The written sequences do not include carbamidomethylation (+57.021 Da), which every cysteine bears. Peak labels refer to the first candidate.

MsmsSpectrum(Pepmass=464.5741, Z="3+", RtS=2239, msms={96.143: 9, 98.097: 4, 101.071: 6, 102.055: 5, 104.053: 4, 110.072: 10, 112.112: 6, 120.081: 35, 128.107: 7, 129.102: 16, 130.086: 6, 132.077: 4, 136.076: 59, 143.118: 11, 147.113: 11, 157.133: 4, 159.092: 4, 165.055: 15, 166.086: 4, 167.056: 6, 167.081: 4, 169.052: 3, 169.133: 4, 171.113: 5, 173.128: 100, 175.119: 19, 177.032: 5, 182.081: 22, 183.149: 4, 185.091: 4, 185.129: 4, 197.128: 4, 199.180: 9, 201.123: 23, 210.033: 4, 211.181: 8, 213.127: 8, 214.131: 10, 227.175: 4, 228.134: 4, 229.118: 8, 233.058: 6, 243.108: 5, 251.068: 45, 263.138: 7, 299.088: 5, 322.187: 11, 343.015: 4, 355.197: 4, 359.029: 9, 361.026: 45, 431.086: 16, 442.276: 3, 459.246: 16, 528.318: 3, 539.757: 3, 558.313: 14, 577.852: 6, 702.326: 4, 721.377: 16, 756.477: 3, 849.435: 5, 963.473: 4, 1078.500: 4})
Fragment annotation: 101.07 [imm Q], 110.07 [imm H], 120.08 [imm F], 136.08 [imm Y], 173.13 [a2], 175.12 [y1], 199.18 [internal IL-CO], 201.12 [b2], 227.18 [internal IL], 229.12 [internal LD], 243.11 [internal NQ], 263.14 [internal YV], 322.19 [y2], 459.25 [y3], 539.76 [y8^2], 558.31 [y4], 721.38 [y5], 849.44 [y6], 963.47 [y7], 1078.50 [y8]
Peptide: SILDNQYVHFR - 99%
Modifications: none
Molecular formula: C63H94N18O18
Error: +0.8 ppm
Explained intensity: 50%
Backbone bonds with an ion: 9 of 10
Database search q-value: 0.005
Neutral mass: 1390.700 Da

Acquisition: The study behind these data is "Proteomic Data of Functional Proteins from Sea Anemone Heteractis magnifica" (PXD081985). Sample conditions: organism: Heteractis magnifica; material: tentacle tissue. Digest: trypsin. MS2 spectra: HCD, acquired on Q Exactive.